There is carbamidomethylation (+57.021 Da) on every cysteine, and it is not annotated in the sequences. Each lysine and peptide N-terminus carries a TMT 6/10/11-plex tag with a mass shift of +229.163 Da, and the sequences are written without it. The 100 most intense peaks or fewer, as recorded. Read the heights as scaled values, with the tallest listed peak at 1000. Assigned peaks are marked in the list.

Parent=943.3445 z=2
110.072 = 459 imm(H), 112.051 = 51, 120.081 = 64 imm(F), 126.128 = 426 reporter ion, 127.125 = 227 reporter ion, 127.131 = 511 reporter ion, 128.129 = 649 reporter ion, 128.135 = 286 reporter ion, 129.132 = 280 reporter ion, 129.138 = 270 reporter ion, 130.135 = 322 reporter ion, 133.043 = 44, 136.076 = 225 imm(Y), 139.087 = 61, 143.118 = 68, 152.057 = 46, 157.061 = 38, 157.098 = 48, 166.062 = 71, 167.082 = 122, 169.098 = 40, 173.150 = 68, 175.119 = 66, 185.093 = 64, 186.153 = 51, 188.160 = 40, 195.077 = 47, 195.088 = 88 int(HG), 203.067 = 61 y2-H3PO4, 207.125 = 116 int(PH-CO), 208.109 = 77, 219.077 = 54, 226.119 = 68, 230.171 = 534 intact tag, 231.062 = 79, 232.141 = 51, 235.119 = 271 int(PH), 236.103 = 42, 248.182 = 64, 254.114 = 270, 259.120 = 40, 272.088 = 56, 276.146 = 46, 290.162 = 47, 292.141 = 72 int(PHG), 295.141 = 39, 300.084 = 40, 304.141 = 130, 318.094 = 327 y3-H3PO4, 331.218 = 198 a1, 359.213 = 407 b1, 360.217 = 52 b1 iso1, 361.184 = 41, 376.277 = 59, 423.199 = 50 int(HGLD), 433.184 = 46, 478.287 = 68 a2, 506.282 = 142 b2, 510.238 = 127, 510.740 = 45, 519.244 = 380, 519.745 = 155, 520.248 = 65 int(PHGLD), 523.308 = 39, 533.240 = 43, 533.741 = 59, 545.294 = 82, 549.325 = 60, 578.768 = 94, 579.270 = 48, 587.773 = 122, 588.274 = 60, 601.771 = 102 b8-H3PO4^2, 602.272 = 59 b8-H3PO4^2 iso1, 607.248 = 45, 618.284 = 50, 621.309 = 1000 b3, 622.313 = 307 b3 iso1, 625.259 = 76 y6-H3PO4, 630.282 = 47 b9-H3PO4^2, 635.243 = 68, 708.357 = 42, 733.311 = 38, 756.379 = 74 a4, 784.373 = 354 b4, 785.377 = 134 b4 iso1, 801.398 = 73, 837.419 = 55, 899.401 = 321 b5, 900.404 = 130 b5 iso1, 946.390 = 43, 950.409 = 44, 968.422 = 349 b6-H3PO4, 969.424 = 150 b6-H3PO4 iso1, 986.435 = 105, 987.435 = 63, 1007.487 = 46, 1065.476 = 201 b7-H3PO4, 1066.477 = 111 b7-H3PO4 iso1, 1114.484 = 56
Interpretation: EFDYDS(+79.97)PHGLDS(+79.97)D
Confidence: 0.99
Intensity explained: 69%
Observed mass: 1884.674 Da

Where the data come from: Sample: Mus musculus. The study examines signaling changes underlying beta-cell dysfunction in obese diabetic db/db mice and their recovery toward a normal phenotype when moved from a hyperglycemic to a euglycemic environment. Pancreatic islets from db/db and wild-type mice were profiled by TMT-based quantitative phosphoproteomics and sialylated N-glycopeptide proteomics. The sample: strain: C57BL/6J; material: pancreatic islets.